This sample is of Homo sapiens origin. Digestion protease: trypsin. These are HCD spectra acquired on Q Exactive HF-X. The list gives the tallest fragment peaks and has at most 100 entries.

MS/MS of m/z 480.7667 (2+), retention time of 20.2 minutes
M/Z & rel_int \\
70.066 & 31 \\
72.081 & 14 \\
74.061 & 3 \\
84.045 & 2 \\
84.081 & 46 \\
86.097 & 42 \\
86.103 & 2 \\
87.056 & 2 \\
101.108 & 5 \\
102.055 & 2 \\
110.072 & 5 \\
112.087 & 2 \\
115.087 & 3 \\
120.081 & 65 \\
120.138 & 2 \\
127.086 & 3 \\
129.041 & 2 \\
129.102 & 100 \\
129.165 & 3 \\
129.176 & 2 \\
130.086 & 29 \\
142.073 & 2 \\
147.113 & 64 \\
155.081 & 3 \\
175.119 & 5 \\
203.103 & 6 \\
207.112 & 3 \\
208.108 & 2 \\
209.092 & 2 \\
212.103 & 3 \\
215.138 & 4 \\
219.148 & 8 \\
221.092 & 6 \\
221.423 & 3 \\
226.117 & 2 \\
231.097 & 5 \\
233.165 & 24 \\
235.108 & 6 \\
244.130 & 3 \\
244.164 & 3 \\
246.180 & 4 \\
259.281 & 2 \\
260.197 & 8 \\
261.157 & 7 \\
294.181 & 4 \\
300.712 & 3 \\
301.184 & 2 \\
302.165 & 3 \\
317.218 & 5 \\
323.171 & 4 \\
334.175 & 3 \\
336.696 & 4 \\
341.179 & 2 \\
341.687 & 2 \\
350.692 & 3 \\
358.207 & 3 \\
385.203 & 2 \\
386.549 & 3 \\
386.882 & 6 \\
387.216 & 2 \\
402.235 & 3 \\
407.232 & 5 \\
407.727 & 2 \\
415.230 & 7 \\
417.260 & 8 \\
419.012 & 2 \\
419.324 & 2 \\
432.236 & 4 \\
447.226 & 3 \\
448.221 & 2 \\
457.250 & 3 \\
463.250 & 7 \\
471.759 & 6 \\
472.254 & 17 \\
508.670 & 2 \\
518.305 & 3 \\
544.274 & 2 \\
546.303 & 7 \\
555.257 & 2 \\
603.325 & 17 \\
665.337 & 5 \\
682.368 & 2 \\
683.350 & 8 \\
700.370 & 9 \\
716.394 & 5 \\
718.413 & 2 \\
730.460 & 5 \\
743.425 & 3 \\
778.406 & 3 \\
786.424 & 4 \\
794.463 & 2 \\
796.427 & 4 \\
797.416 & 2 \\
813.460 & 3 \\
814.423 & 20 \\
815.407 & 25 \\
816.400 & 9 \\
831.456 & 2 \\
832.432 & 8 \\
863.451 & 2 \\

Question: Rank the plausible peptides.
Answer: FLREGPNK (confidence 99%)

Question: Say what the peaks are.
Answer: Imm-P 70.066 | Imm-E-H2O 84.045 | Imm-K-NH3 84.081 | Imm-L/I 86.097 | Imm-N 87.056 | Imm-K 101.108 | Imm-E 102.055 | Imm-R-NH3 112.087 | Imm-F 120.081 | internal GP-CO 127.086 | y_1-H2O 129.102 | y_1-NH3 130.086 | y_1 147.113 | internal GP 155.081 | internal PN 212.103 | a_2 233.165 | y_2-NH3 244.130 | b_2 261.157 | b_5++ 302.165 | y_3-NH3 341.179 | b_6-H2O++ 341.687 | b_6++ 350.692 | y_3 358.207 | y_7++ 407.232 | y_4 415.230 | b_3 417.260 | precursor-H2O++ 471.759 | precursor-NH3++ 472.254 | a_4 518.305 | y_5 544.274 | b_4 546.303 | b_5 603.325 | b_6-H2O 682.368 | b_6-NH3 683.350 | b_6 700.370 | a_7 786.424 | y_7-NH3 796.427 | y_7 813.460 | b_7 814.423

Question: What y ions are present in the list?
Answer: y1, y3, y4, y5 and y7.

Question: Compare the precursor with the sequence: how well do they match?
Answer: The error is 0.0 ppm, given a calculated m/z of 480.7667.

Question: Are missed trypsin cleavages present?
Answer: 1 missed, following R3.